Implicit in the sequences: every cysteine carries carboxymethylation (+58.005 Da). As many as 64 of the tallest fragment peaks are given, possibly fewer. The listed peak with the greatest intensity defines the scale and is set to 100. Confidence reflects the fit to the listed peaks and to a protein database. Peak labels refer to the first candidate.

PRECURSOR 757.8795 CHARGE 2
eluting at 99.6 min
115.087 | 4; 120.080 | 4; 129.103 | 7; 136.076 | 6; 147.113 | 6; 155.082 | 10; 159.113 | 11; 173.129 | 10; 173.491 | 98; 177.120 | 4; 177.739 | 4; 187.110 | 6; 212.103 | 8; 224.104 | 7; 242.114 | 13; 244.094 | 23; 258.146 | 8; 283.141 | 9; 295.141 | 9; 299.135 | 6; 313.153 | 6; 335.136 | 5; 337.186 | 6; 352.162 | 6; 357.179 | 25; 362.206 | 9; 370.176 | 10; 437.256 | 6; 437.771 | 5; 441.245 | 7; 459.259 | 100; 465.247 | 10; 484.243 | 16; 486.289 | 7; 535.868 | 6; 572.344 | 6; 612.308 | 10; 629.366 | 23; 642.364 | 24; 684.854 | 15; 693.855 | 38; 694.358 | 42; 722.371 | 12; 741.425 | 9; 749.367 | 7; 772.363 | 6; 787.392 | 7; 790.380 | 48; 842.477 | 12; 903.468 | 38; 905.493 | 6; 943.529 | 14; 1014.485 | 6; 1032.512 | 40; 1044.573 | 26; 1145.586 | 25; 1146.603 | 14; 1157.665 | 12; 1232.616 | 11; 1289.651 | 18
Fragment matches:
147.11 y1+
362.21 y3+
459.26 y4+
572.34 y5+
629.37 y6+
790.38 y7+
903.47 y8+
1032.51 y9+
1145.59 y10+
1232.62 y11+
1289.65 y12+
693.86 y13++
722.37 y14++
283.14 b4+
370.18 b5+
612.31 b7+
129.10 y1-H2O+
258.15 y2-NH3+
441.25 y4-H2O+
772.36 y7-H2O+
684.85 y13-H2O++
352.16 b5-H2O+
465.25 b6-H2O+
749.37 prec-NH3++
155.08 internal GP
212.10 internal GPG
224.10 internal PGS-H2O
242.11 internal PGS
295.14 internal PSQ-H2O
299.14 internal GPGS
313.15 internal PSQ
484.24 internal PGSLE
694.36 y13++ 13C
Peptide call: AGPGSLELCGLPSQK
P(correct): 99%
Next best: none
Modified residues: only the fixed ones | Elemental formula: C64H107N17O23S | Calculated monoisotopic mass: 1513.7446 Da | Share of listed intensity explained: 62% | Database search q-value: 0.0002 | Protein: Ribosomal RNA processing protein 1 homolog B (RRP1B, Q14684) | Order not shown by the fragments: S13-Q14

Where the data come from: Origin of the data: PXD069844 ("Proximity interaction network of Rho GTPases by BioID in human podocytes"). Species: Homo sapiens. Cleaved with trypsin. Mass spectrometer used: Orbitrap Fusion.